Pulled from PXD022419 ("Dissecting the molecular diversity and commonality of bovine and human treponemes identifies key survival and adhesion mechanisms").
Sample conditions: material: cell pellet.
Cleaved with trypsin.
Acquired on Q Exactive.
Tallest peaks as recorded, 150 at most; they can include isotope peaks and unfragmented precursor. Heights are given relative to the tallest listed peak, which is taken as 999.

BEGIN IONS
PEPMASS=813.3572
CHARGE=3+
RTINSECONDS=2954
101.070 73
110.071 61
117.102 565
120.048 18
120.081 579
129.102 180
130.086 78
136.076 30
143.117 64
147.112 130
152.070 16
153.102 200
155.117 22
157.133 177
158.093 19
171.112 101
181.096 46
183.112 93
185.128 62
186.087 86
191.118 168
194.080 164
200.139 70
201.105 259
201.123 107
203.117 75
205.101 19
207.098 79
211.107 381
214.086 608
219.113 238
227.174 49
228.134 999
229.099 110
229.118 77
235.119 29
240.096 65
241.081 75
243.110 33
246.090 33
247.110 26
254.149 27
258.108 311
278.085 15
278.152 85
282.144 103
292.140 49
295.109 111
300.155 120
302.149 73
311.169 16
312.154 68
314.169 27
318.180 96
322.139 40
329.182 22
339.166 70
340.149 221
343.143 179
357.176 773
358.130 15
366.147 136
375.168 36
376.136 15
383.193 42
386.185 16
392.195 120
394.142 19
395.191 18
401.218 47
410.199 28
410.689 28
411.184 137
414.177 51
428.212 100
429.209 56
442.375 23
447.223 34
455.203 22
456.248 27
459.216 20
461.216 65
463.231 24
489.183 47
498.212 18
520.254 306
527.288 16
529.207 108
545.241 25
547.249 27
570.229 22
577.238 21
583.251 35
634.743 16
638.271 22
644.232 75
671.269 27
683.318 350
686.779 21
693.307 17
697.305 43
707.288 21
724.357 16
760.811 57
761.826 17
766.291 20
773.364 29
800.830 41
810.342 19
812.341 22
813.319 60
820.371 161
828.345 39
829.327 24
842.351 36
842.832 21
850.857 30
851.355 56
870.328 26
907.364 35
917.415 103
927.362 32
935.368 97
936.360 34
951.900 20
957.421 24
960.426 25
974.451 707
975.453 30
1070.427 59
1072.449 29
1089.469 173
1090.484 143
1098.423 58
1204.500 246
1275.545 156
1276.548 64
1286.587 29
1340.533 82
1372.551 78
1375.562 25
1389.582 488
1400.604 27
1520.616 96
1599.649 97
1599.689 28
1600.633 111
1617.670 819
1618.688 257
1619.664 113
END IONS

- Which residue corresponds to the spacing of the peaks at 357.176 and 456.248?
  Gap 99.072: valine (V), residue mass 99.068.

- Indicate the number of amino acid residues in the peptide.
  Residue count: 22.

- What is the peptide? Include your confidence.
  VQEVAFM[Oxidation]PMNADDGPHYGANMK (98%)

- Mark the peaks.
  immonium Q at 101.07, immonium H at 110.07, immonium F at 120.08, y1-H2O at 129.10, y1-NH3 at 130.09, immonium Y at 136.08, internal-VA-CO at 143.12, y1 at 147.11, internal-NA-CO at 158.09, internal-VA at 171.11, internal-NA at 186.09, internal-AF-CO at 191.12, a2 at 200.14, internal-PM-CO at 201.11, internal-EV-CO at 201.12, b2-NH3 at 211.11, internal-AF at 219.11, b2 at 228.13, internal-PM at 229.10, internal-EV at 229.12, internal-PH at 235.12, internal-QE-H2O at 240.10, internal-GAN at 243.11, internal-MN at 246.09, internal-QE at 258.11, y2 at 278.15, internal-EVA-H2O at 282.14, internal-GPH at 292.14, internal-FM[Oxidation] at 295.11, internal-EVA at 300.16, internal-VAF at 318.18, a3 at 329.18, b3-H2O at 339.17, b3-NH3 at 340.15, internal-PMN at 343.14, b3 at 357.18, internal-AFM[Oxidation] at 366.15, y3-NH3 at 375.17, internal-M[Oxidation]PM at 376.14, y3 at 392.20, y7²⁺ at 410.69, internal-PMNA at 414.18, internal-QEVA at 428.21, internal-EVAF at 447.22, internal-GPHY at 455.20, b4 at 456.25, y8²⁺ at 459.22, y4 at 463.23, y5 at 520.25, b5 at 527.29, internal-PMNAD at 529.21, y10²⁺ at 545.24, y12²⁺ at 638.27, internal-PMNADD at 644.23, y6 at 683.32, y13-NH3²⁺ at 686.78, y14²⁺ at 760.81, y15-NH3²⁺ at 800.83, y7 at 820.37, y8 at 917.42, y9-NH3 at 957.42, y9 at 974.45, y9 M+1 at 975.45, y10-NH3 at 1072.45, y10 at 1089.47, y11 at 1204.50, y12 at 1275.55, y12 M+1 at 1276.55, y13-NH3 at 1372.55, y13 at 1389.58, b13-CH4SO at 1400.60, y14 at 1520.62, y15-H2O at 1599.65, y15-NH3 at 1600.63, y15 at 1617.67